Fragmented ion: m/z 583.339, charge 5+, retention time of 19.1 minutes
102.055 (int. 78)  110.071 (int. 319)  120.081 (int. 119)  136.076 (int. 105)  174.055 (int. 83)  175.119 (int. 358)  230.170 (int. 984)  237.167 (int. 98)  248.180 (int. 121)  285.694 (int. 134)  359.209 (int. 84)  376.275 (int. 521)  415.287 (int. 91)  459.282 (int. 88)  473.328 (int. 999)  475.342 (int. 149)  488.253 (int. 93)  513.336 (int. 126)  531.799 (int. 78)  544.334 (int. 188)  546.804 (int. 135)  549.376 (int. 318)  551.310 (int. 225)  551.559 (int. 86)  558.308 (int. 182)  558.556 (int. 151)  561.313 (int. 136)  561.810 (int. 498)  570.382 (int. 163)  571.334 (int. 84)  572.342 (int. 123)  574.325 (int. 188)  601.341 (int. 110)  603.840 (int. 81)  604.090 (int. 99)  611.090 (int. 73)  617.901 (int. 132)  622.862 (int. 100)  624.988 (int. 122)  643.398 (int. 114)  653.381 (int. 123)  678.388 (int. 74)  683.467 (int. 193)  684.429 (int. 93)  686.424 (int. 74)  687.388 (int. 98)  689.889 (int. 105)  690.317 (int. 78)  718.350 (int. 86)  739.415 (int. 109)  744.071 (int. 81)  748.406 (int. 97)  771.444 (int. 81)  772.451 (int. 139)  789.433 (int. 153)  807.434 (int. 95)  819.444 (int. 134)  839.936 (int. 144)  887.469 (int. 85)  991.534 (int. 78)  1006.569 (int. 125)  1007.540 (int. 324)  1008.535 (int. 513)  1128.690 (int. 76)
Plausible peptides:
1. (tmt)-GISGVEDK(tmt)ESW(diox)HGK(tmt)PLPK(tmt)	highly likely
Elemental formula: C120[13C]16H218N28[15N]4O37; Calculated mass: 2911.6579 Da; Explained intensity: 43%; Cleavages seen: 12 of 17; From protein: Transketolase (TKT, F1P1A5); Residues: 247-264
Ion assignments:
102.055 (int. 78) [E immonium]  110.071 (int. 319) [H immonium]  120.081 (int. 119) [unknown]  136.076 (int. 105) [unknown]  174.055 (int. 83) [unknown]  175.119 (int. 358) [unknown]  230.170 (int. 984) [cleaved tag]  237.167 (int. 98) [y2++]  248.180 (int. 121) [unknown]  285.694 (int. 134) [unknown]  359.209 (int. 84) [unknown]  376.275 (int. 521) [y1]  415.287 (int. 91) [unknown]  459.282 (int. 88) [unknown]  473.328 (int. 999) [y2]  475.342 (int. 149) [unknown]  488.253 (int. 93) [unknown]  513.336 (int. 126) [unknown]  531.799 (int. 78) [unknown]  544.334 (int. 188) [b4]  546.804 (int. 135) [unknown]  549.376 (int. 318) [y6++]  551.310 (int. 225) [unknown]  551.559 (int. 86) [unknown]  558.308 (int. 182) [unknown]  558.556 (int. 151) [unknown]  561.313 (int. 136) [unknown]  561.810 (int. 498) [unknown]  570.382 (int. 163) [unknown]  571.334 (int. 84) [unknown]  572.342 (int. 123) [unknown]  574.325 (int. 188) [unknown]  601.341 (int. 110) [unknown]  603.840 (int. 81) [unknown]  604.090 (int. 99) [unknown]  611.090 (int. 73) [unknown]  617.901 (int. 132) [y7++]  622.862 (int. 100) [b8++]  624.988 (int. 122) [b13+++]  643.398 (int. 114) [b5]  653.381 (int. 123) [unknown]  678.388 (int. 74) [b9-H2O++]  683.467 (int. 193) [y4]  684.429 (int. 93) [unknown]  686.424 (int. 74) [unknown]  687.388 (int. 98) [b9++]  689.889 (int. 105) [unknown]  690.317 (int. 78) [unknown]  718.350 (int. 86) [unknown]  739.415 (int. 109) [unknown]  744.071 (int. 81) [b14+++]  748.406 (int. 97) [unknown]  771.444 (int. 81) [unknown]  772.451 (int. 139) [b6]  789.433 (int. 153) [unknown]  807.434 (int. 95) [unknown]  819.444 (int. 134) [unknown]  839.936 (int. 144) [b11++]  887.469 (int. 85) [b7]  991.534 (int. 78) [unknown]  1006.569 (int. 125) [unknown]  1007.540 (int. 324) [unknown]  1008.535 (int. 513) [unknown]  1128.690 (int. 76) [unknown]

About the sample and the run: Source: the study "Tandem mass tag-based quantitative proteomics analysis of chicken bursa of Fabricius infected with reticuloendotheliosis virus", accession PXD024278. Sample source (organism): Gallus gallus. Proteolysis: trypsin. Instrument: Q Exactive Plus (fragmentation by HCD).